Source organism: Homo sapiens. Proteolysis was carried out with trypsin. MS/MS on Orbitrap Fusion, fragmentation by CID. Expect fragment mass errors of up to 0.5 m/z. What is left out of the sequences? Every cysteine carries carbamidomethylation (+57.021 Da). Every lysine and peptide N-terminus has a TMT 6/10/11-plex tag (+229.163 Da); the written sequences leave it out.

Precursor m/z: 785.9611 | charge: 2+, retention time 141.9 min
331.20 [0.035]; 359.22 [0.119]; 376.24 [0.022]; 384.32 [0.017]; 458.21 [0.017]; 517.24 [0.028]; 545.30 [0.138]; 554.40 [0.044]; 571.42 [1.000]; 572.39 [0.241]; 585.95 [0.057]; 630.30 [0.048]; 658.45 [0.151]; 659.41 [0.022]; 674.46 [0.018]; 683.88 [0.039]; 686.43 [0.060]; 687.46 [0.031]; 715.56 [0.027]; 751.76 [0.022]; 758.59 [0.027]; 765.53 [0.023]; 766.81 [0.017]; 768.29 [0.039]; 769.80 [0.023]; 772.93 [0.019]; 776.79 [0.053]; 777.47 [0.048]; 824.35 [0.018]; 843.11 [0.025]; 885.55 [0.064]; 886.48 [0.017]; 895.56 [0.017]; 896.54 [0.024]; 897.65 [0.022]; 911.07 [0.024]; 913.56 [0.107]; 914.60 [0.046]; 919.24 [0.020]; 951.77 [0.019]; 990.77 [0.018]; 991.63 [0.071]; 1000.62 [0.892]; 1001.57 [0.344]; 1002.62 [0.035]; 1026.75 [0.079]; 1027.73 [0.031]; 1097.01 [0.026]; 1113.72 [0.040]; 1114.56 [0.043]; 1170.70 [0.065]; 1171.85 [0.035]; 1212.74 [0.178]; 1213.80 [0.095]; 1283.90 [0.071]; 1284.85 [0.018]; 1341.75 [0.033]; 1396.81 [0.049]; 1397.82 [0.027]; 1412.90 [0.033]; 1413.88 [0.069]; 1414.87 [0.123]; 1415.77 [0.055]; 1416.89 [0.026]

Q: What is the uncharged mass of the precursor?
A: Evaluating 2 × (m/z − 1.00728) gives 1569.908 Da.

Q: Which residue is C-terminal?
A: Residue: arginine (R).

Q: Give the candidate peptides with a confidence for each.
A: EWIQVDLGLLR 99%

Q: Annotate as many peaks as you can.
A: 571.42: y5, 686.43: y6, 913.56: y8, 1026.75: y9, 1212.74: y10, 359.22: b1, 545.30: b2, 658.45: b3, 885.55: b5, 1000.62: b6, 1113.72: b7, 1170.70: b8, 1396.81: b10, 384.32: y3-NH3, 554.40: y5-NH3, 895.56: y8-H2O, 896.54: y8-NH3, 331.20: a1, 517.24: a2, 758.59: a4, 572.39: y5 iso1, 659.41: b3 iso1, 687.46: y6 iso1, 886.48: b5 iso1, 914.60: y8 iso1, 1001.57: b6 iso1, 1027.73: y9 iso1, 1171.85: b8 iso1, 1213.80: y10 iso1, 1397.82: b10 iso1

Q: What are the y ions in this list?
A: y5, y6, y8, y9 and y10.

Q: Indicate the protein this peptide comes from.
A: Neuropilin-1 (NRP1, O14786), residues 324 to 334.

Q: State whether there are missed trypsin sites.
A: No, none.

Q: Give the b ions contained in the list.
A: b1, b2, b3, b5, b6, b7, b8 and b10.